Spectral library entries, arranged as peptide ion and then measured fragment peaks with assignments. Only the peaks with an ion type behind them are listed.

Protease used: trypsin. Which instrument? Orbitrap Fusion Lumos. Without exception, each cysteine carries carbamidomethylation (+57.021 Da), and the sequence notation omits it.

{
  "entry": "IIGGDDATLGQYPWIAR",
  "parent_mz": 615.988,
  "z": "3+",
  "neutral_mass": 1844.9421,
  "mz": [175.12, 186.09, 199.18, 227.17, 284.14, 359.24, 545.32, 642.37, 725.34, 805.43, 856.43, 933.49, 973.49, 990.51, 1103.59, 1204.63],
  "intensity": [97, 50, 146, 53, 68, 53, 137, 1000, 171, 292, 42, 65, 65, 427, 82, 59],
  "assignment": ["y1", "int GQ", "a2", "b2", "int PW", "y3", "y4", "y5", "b8-H2O", "y6", "b9", "y7", "y8-NH3", "y8", "y9", "y10"]
}
Certainty: 99%

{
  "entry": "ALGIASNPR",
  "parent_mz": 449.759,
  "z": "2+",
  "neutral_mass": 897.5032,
  "mz": [143.12, 157.13, 171.11, 175.12, 185.13, 242.15, 255.15, 272.17, 473.25, 544.28, 657.37, 714.39],
  "intensity": [104, 472, 43, 139, 158, 169, 149, 69, 137, 615, 101, 1000],
  "assignment": ["int LG-CO", "a2", "int LG", "y1", "b2", "b3", "y2-NH3", "y2", "y4", "y5", "y6", "y7"]
}
Certainty: 99%